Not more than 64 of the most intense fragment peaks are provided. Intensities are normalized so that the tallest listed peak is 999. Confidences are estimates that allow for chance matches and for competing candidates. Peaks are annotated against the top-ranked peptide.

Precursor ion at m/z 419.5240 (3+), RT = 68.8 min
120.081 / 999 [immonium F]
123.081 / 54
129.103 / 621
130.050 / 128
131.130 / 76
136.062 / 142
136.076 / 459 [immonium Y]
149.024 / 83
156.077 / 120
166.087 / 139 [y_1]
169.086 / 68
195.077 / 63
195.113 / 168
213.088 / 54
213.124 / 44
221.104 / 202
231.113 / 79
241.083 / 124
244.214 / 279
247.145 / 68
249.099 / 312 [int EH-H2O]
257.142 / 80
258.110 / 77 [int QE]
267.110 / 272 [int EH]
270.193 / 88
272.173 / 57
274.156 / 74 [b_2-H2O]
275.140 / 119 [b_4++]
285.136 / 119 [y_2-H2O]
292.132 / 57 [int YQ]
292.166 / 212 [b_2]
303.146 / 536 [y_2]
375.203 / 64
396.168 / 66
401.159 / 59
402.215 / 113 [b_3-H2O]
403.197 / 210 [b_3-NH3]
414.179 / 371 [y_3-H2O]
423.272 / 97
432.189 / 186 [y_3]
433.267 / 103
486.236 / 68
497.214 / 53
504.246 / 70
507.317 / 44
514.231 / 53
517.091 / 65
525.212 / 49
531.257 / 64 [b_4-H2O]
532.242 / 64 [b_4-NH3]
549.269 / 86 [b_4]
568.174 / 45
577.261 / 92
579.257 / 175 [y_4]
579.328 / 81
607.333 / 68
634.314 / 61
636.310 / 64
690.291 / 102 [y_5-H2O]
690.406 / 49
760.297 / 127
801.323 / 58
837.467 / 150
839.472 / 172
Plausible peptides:
* KYQEEFEHF (confident)
Formula: C59H77N13O18
Calculated monoisotopic mass: 1255.5510 Da
Intensity explained: 52%
Bonds covered: 6 of 8
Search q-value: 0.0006
Order not fixed by the main ion series: K1-Y2, Q3-E4

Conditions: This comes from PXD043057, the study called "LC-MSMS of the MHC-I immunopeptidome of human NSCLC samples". Sample source (organism): Homo sapiens. Conditions of this sample: material: lung tumor tissue; clinical group: non-small cell lung carcinoma; extract: MHC class I immunoprecipitation (W6/32), eluted peptides. The peptides were measured without protease digestion. The measurements were made on orbitrap.